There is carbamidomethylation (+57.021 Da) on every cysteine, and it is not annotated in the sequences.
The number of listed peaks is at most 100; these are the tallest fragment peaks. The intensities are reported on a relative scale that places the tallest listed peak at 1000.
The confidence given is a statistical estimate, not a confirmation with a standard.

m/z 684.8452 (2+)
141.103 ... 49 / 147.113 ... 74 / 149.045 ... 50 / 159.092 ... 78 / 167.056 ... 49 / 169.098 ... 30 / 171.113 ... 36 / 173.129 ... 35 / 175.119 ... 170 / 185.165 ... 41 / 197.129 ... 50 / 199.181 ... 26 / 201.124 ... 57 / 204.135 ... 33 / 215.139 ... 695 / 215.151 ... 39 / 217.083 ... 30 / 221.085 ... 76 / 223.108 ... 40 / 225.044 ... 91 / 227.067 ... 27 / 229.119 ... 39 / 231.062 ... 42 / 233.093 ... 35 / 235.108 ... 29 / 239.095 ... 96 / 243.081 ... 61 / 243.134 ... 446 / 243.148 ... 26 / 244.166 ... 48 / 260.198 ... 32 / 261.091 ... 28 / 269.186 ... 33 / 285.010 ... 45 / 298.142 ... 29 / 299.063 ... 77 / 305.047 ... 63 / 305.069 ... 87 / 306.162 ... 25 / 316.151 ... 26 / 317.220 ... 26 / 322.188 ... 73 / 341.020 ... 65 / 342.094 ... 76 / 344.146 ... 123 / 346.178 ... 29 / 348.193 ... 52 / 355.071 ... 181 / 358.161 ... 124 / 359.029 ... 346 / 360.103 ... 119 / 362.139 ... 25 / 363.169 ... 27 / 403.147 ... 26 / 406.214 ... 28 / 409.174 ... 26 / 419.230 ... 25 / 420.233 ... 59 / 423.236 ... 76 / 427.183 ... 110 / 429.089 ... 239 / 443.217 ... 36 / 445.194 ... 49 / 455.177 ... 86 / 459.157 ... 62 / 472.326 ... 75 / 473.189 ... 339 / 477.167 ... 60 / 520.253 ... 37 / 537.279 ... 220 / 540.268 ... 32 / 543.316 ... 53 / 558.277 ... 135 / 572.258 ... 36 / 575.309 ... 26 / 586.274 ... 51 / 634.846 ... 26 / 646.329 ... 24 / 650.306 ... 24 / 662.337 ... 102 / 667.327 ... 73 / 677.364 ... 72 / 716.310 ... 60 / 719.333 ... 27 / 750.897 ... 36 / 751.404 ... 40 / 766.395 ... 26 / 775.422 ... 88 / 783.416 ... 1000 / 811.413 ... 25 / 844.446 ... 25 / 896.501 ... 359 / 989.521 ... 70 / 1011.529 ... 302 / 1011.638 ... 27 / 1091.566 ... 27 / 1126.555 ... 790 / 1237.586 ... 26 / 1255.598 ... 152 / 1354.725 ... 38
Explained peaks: [(175.12, "y1 +R"), (322.19, "y2 +F"), (423.24, "y3 +T"), (537.28, "y4 +N"), (783.42, "y6 +VF"), (896.50, "y7 +I"), (1011.53, "y8 +D"), (1126.56, "y9 +D"), (1255.60, "y10 +E"), (243.13, "b2 +LE"), (358.16, "b3 +D"), (473.19, "b4 +D"), (586.27, "b5 +I"), (406.21, "y3-NH3"), (520.25, "y4-NH3"), (766.40, "y6-NH3"), (1237.59, "y10-H2O"), (455.18, "b4-H2O"), (667.33, "b6-H2O"), (215.14, "a2"), (445.19, "a4"), (558.28, "a5"), (201.12, "int DI-CO"), (229.12, "int DI"), (231.06, "int DD"), (342.09, "int EDD-H2O"), (344.15, "int DDI"), (360.10, "int EDD"), (363.17, "int FNT"), (443.22, "int DDIV")]
Possible identities:
1) LEDDIVFNTFR, probability 99%
Modified residues: none; Elemental formula: C62H93N15O20; Monoisotopic mass: 1367.6721 Da; Error: +2.7 ppm; Protein: Pro-MCH (Pmch, P56942); Location: 33-43; Species: Mus musculus; Cleavage: one end was not made by the enzyme

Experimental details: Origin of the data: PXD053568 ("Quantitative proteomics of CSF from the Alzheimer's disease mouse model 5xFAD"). Taxon: Mus musculus. 5 µL CSF digested with LysC/trypsin in ammonium bicarbonate with deoxycholate, reduced and alkylated, STAGE-tip C18 desalting; EASY-nLC 1000, 120 min gradient, Q Exactive HF, DDA and DIA; label-free quantification. Conditions of this sample: material: cerebrospinal fluid. enzyme=trypsin. Tandem mass spectra were obtained on Q Exactive HF by means of HCD fragmentation.